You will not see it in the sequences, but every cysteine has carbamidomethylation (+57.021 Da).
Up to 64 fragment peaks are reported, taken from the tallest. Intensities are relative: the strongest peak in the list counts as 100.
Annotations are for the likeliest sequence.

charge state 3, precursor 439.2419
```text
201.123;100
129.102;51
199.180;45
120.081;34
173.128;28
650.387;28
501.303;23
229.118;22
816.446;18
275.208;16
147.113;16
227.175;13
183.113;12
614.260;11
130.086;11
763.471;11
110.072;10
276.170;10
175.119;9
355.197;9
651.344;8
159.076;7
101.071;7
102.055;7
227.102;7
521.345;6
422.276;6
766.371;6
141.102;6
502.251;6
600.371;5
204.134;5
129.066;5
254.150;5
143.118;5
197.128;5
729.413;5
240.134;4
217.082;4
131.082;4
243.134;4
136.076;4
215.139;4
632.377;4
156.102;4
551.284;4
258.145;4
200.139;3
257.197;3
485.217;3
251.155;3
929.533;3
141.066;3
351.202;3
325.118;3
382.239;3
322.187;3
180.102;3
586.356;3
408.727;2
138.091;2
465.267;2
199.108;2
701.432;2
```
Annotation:
* 147.113 = y1
* 275.208 = y2
* 501.303 = y4
* 251.155 = y4^2+
* 600.371 = y5
* 729.413 = y6
* 816.446 = y7
* 408.727 = y7^2+
* 929.533 = y8
* 465.267 = y8^2+
* 229.118 = b2
* 129.102 = y1-18
* 130.086 = y1-17
* 257.197 = y2-18
* 201.123 = a2
* 355.197 = PEK internal
* 102.055 = Imm-E
Call: DLASLSEVPEKK
Reliability: near certain, 99%
Competing matches: -
Modified residues: none; Elemental formula: C57H98N14O21; Calculated mass: 1314.7031 Da; Mass error: +0.6 ppm; Bond coverage: 8 of 11; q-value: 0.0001; Taxon: Acetivibrio thermocellus; Order not shown by the fragments: D1-L2, A3-S4, P9-E10

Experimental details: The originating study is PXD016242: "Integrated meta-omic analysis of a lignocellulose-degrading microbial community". Protein digestion was performed with trypsin. Fragmentation: HCD; instrument: Q Exactive.